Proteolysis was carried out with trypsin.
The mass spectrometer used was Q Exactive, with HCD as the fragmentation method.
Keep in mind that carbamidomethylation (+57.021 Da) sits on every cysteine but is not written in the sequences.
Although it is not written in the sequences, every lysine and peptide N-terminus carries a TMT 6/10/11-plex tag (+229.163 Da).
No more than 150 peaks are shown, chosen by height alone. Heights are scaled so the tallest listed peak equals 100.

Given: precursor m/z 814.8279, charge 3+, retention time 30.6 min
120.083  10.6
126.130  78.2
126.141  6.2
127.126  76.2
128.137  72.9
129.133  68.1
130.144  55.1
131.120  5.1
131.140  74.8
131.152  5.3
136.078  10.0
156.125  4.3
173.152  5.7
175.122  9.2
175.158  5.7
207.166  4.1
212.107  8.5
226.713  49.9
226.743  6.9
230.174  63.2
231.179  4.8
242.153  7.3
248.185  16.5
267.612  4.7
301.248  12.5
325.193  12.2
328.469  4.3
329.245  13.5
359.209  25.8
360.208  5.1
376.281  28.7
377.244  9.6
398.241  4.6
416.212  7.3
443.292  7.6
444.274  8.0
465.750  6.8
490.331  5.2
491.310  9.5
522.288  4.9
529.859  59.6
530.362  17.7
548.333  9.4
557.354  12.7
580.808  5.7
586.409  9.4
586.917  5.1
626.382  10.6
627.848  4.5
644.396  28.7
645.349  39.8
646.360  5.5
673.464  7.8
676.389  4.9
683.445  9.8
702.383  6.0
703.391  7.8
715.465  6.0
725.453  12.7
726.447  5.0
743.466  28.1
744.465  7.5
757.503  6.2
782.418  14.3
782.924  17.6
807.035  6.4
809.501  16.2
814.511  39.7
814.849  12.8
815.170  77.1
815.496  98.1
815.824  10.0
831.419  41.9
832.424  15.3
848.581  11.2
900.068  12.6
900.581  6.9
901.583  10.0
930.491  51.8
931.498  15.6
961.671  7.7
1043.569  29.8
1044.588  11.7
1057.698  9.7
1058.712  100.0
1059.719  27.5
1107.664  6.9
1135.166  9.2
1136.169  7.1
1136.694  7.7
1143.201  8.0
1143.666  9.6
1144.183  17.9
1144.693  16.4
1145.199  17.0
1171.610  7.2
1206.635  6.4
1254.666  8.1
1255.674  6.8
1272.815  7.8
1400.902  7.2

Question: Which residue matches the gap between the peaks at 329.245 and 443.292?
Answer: Gap: 114.047 | Match: asparagine (N) | Residue mass: 114.043

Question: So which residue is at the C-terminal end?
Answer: Lysine (K)

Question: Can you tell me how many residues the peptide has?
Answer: The peptide has 16 residues.

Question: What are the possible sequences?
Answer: VNSNGEVLQTIPLKDK
Certainty: almost certain
Other possibilities: nothing close

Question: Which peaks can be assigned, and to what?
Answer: 126.13 (reporter) | 127.13 (reporter) | 128.14 (reporter) | 129.13 (reporter) | 130.14 (reporter) | 131.14 (reporter) | 131.15 (reporter) | 230.17 (intact tag) | 231.18 (intact tag isotope) | 301.25 (a1) | 329.25 (b1) | 376.28 (y1) | 443.29 (b2) | 491.31 (y2) | 529.86 (y5^2) | 530.36 (y5^2 isotope) | 586.41 (y6^2) | 586.92 (y6^2 isotope) | 683.45 (int(PLKD)) | 757.50 (y9^2) | 807.04 (y10^2) | 848.58 (y3) | 900.07 (y12^2) | 900.58 (y12^2 isotope) | 961.67 (y4) | 1058.71 (y5) | 1059.72 (y5 isotope) | 1254.67 (b10-NH3) | 1255.67 (b10-NH3 isotope) | 1400.90 (y8)